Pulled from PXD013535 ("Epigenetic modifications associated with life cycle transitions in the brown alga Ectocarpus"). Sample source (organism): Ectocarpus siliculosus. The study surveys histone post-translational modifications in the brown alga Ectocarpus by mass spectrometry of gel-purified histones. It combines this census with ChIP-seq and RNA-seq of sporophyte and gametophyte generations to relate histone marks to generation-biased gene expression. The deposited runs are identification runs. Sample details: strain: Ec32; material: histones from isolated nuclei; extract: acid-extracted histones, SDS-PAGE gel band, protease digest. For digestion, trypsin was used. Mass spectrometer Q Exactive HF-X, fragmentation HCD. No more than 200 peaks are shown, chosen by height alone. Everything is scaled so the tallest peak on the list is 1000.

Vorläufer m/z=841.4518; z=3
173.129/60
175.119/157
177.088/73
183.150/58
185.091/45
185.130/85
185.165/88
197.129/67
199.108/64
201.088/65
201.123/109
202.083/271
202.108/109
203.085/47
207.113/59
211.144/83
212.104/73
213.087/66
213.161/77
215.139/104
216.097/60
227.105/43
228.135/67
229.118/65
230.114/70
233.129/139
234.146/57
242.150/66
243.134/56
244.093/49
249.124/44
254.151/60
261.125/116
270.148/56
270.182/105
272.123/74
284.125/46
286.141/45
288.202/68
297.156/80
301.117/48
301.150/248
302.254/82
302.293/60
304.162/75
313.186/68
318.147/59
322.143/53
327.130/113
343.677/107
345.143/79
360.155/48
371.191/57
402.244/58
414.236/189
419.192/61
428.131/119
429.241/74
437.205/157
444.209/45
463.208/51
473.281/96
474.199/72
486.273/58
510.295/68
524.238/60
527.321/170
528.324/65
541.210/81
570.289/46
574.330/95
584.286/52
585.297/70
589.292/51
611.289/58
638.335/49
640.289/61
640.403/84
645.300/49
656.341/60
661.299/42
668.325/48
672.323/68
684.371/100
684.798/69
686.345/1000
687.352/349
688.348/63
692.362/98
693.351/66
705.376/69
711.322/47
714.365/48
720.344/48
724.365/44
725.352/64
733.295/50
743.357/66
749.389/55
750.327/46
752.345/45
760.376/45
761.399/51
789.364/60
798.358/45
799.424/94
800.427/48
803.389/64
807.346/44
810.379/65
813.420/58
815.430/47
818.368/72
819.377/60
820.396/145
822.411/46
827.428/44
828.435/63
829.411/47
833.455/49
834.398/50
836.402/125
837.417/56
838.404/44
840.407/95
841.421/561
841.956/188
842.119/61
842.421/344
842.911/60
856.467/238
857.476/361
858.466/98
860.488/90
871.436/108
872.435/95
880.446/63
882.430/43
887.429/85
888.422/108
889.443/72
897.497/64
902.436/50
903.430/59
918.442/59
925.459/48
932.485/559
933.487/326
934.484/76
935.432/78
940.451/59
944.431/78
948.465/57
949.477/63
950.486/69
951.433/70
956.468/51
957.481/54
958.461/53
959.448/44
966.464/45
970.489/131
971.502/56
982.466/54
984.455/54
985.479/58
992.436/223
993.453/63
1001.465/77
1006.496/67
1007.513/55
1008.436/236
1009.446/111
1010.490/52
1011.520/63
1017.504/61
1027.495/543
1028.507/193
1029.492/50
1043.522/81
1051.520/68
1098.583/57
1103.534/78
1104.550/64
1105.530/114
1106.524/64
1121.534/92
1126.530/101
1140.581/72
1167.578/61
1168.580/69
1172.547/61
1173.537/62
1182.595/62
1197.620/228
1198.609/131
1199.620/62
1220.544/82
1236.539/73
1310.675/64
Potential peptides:
#1 SNVLLLGAELSDIGLGNGLPGVEER, 99%
Modified residues: none
Formula: C109H184N30O38
Calculated mass: 2521.3388 Da
Bond coverage: 14 of 24
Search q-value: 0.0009
From protein: 5'-nucleotidase (Esi_0167_0081, D8LGH6)
Position in protein: 375-399
Measured neutral mass: 2521.334 Da
Ions assigned: 686.345 y6, 687.352 y6+i, 202.083 b2, 301.150 b3, 856.467 y8, 1197.620 y12, 414.236 b4, 527.321 b5, 175.119 y1, 970.489 y9, 343.677 y6(2+), 799.424 y7, 640.403 b6, 304.162 y2, 510.295 b5-NH3, 228.135 internal GLG, 242.150 internal LGA, 528.324 b5+i, 897.497 b9, 254.151 internal PGV, 813.420 y16(2+), 371.191 internal LGAE, 1010.490 y10-NH3, 589.292 y5, 800.427 y7+i, 203.085 b2+i, 284.125 b3-NH3, 286.141 y5-H2O(2+)
Probably mixed in: GM[Oxidation]PTSLWVSTTQDLGDDMTANLR (3+, m/z 842.39): 288.202 y2, 402.244 y3, 473.281 y4, 574.330 y5, 705.376 y6, 789.364 b7, 820.396 y7, 935.432 y8, 1105.530 y10